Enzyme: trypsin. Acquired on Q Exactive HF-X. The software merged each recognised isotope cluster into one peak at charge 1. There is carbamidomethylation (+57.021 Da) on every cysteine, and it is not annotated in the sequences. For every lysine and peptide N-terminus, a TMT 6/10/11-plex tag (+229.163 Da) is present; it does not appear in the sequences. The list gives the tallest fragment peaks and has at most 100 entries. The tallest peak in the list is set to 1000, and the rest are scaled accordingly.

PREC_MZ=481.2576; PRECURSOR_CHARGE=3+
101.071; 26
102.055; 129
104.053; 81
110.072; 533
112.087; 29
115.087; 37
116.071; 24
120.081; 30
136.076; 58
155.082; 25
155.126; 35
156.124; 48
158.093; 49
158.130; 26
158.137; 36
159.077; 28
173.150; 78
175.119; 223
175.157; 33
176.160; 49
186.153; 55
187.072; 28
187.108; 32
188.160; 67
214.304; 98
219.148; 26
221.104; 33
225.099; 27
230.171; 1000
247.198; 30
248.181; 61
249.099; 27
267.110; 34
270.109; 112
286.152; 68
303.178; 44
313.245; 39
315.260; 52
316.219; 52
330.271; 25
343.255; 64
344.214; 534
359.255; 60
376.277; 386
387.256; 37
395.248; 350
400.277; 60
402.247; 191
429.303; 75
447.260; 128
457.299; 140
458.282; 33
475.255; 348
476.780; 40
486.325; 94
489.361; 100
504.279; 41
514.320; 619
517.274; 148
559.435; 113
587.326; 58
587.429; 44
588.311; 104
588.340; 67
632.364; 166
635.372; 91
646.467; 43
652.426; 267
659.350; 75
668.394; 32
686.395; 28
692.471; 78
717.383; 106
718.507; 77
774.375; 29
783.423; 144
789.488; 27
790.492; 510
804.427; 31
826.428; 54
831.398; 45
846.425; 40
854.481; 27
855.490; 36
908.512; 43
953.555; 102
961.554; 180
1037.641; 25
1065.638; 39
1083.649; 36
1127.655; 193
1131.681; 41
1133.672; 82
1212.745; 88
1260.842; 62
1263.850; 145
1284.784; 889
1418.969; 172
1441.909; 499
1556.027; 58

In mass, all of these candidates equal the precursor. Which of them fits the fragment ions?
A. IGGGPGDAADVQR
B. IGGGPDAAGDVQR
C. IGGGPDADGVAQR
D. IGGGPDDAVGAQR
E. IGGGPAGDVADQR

Answer: A (IGGGPGDAADVQR).

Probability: 99%
Ion assignments: 101.07 is Imm-Q | 112.09 is Imm-R-17 | 158.09 is y1-17 | 175.12 is y1 | 230.17 is intact tag | 270.11 is internal PGD | 286.15 is y2-17 | 303.18 is y2 | 315.26 is a1 | 343.26 is b1 | 400.28 is b2 | 402.25 is y3 | 429.30 is a3 | 457.30 is b3 | 475.26 is parent-18^3+ | 486.33 is a4 | 514.32 is b4 | 517.27 is y4 | 588.31 is y5 | 659.35 is y6 | 668.39 is b6 | 774.38 is y7 | 783.42 is b7 | 831.40 is y8